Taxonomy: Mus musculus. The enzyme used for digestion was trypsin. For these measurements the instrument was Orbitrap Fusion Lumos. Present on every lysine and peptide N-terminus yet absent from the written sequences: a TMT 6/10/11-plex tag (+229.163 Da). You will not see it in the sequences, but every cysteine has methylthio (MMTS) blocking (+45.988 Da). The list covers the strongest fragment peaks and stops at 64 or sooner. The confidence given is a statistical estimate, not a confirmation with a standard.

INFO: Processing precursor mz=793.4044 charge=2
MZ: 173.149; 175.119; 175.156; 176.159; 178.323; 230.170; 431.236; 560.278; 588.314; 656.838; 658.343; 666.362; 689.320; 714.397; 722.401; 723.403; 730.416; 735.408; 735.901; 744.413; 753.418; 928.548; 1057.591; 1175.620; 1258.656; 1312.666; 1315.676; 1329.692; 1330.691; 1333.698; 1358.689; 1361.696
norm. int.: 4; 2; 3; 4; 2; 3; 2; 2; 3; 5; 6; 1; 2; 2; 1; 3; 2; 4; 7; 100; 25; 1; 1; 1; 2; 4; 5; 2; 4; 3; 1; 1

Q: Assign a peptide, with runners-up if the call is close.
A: T(+79.97)KEEEQQR
Est. probability: 99%

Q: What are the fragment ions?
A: [(175.119, "y_1"), (431.236, "y_3"), (560.278, "y_4"), (689.320, "y_5"), (1175.620, "y_7"), (588.314, "y_7++"), (928.548, "b_4-H3PO4"), (1057.591, "b_5-H3PO4"), (744.413, "parent-H3PO4++"), (230.170, "cleaved tag")]

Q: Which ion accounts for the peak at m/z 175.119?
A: That's y_1 at m/z 175.119, in other words the last residue (R), charge 1+.